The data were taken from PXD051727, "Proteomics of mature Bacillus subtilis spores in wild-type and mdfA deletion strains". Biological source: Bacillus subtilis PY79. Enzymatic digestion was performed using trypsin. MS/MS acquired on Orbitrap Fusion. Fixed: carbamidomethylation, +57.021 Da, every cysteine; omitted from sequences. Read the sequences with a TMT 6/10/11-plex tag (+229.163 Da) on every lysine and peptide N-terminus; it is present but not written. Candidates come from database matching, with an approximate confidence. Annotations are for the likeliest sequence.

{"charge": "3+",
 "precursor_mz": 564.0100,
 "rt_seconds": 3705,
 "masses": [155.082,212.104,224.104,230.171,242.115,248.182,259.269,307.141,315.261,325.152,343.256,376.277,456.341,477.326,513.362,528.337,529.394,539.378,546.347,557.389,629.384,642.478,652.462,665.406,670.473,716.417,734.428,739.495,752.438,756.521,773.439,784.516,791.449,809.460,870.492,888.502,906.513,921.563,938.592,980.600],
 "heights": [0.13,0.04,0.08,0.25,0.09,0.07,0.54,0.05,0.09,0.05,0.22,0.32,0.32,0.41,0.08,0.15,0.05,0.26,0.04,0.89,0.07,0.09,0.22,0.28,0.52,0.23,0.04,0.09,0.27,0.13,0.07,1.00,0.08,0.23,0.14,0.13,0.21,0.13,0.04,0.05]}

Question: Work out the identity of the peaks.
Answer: y1 (376.277), y2 (477.326), y4 (665.406), y5 (752.438), y6 (809.460), y7 (906.513), b1 (343.256), b2 (456.341), b3 (557.389), b4 (670.473), b5 (784.516), b7 (938.592), y3-18 (546.347), y5-18 (734.428), y6-18 (791.449), y7-18 (888.502), b3-18 (539.378), b4-18 (652.462), b7-17 (921.563), a1 (315.261), a3 (529.394), a4 (642.478), a5 (756.521), int. PG (155.082), int. NP (212.104), int. PGS-18 (224.104), int. PGS (242.115), whole tag (230.171)

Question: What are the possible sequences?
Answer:
1. ILTINPGSTSTK, near certain, 99%

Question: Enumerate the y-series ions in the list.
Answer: y1, y2, y4, y5, y6 and y7.

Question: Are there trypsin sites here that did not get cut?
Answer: Zero missed sites.

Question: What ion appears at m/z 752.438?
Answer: m/z 752.438, ion y5, the last 5 residues (STSTK), charge 1+.

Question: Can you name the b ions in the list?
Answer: b1, b2, b3, b4, b5 and b7.